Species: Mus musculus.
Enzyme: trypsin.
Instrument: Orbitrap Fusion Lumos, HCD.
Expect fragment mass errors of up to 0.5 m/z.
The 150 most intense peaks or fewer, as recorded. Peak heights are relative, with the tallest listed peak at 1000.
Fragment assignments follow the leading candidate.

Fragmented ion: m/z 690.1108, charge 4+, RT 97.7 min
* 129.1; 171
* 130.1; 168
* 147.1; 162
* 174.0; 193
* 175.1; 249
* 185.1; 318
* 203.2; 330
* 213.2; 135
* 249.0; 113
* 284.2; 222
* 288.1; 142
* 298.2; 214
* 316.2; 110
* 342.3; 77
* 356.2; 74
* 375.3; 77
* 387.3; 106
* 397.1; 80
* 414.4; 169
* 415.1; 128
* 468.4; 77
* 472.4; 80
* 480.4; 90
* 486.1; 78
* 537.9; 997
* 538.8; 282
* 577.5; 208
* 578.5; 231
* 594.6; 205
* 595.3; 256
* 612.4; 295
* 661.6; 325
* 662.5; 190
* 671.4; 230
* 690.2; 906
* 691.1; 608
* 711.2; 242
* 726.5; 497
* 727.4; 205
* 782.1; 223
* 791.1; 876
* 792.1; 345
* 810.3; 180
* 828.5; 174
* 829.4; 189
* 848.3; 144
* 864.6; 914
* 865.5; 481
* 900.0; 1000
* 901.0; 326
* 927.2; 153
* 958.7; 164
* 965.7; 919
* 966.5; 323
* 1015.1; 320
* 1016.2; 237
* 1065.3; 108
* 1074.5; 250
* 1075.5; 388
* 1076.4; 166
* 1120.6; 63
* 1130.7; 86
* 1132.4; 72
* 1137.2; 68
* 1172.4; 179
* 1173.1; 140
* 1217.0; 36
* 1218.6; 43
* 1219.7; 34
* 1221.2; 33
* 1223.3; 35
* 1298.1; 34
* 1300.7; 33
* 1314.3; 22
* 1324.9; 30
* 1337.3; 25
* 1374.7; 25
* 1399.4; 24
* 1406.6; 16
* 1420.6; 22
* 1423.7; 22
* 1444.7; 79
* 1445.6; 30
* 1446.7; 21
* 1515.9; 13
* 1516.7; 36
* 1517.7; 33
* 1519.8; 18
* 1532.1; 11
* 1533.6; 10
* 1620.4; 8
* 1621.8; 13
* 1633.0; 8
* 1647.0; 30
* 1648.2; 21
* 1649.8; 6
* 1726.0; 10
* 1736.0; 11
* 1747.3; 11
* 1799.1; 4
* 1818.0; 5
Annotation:
y1 147.1
y2 284.2
y9 1120.6
y12++ 726.5
y13++ 791.1
y14++ 864.6
y15++ 900.0
y16++ 965.7
y17++ 1015.1
b2 203.2
b3 316.2
b4 415.1
b5 486.1
b9 828.5
b10++ 480.4
y1-H2O 129.1
b2-H2O 185.1
b3-H2O 298.2
b5-H2O 468.4
b15-H2O 1516.7
a2 175.1
a3 288.1
a4 387.3
b7-H2O or y10++ 612.4
y13-H2O++ or y21+++ 782.1
b9-H2O or b16-H2O++ 810.3
y21++ or b22-H2O++ 1172.4
b15-H2O M+1 1517.7
Candidate peptides: {"TTLVAGSVVMAFEEVCPERIDLIHK": "99%"}
Modified residues: none
Precursor error: -3.6 ppm
Source protein: AP-3 complex subunit beta-2 (Ap3b2, Q9JME5)
Organism: Mus musculus
Order taken from the database: G6-V8, E14-C16, P17-I23